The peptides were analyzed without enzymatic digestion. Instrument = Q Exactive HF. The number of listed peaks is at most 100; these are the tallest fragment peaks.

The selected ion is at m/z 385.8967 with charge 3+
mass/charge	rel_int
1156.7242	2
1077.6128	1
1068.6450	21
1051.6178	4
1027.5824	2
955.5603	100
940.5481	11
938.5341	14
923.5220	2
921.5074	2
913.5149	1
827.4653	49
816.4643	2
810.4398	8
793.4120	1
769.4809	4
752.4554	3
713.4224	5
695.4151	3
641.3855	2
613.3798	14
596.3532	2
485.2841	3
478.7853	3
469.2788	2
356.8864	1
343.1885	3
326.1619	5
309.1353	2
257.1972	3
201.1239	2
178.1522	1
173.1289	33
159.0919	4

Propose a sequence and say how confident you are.
SLWRPVRNK (confidence 0.99)

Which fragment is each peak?
613.3798 is y5, 769.4809 is y6, 955.5603 is y7, 1068.6450 is y8, 356.8864 is y8^3, 201.1239 is b2, 596.3532 is y5-17, 752.4554 is y6-17, 938.5341 is y7-17, 1051.6178 is y8-17, 173.1289 is a2, 343.1885 is int WR, 159.0919 is Imm-W